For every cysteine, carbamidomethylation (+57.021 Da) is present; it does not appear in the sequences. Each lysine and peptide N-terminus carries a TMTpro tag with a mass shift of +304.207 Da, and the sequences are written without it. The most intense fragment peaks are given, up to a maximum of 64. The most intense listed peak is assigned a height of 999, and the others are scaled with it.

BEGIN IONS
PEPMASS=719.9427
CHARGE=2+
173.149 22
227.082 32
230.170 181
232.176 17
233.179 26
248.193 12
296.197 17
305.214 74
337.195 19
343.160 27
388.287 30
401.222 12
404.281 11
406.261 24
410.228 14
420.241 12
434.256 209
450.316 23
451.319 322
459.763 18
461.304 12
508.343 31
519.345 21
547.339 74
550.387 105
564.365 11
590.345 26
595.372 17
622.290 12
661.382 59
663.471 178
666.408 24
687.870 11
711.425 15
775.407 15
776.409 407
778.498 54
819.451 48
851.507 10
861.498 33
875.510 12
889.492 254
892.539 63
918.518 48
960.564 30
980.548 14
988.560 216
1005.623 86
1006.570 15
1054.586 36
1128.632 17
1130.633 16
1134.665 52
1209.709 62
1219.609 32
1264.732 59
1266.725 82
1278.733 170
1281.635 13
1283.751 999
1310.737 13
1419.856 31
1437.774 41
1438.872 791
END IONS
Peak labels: 305.214 = cleaved tag; 343.160 = int LND; 406.261 = a1; 434.256 = b1; 451.319 = y1; 519.345 = a2; 547.339 = b2; 550.387 = y2; 661.382 = b3; 663.471 = y3; 711.425 = precursor-NH3^2; 776.409 = b4; 778.498 = y4; 861.498 = a5; 875.510 = y5-NH3; 889.492 = b5; 892.539 = y5; 960.564 = a6; 988.560 = b6; 1005.623 = y6; 1438.872 = precursor
Interpretation: ELNDLVK [high, 99%]
PTMs: only the fixed ones
Molecular formula: C52[13C]14H113N11[15N]4O19
Theoretical neutral mass: 1437.8688 Da
Error: +1.4 ppm
Matched intensity: 56%
Bonds covered: 6 of 6
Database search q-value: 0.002
Observed mass: 1437.871 Da
Peptide ends: one end was not made by the enzyme
Order taken from the database: none

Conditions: Enzymatic digestion was performed using trypsin. Instrument = Orbitrap Exploris 480. Fragments with a clear isotope pattern were recalculated as singly charged ions.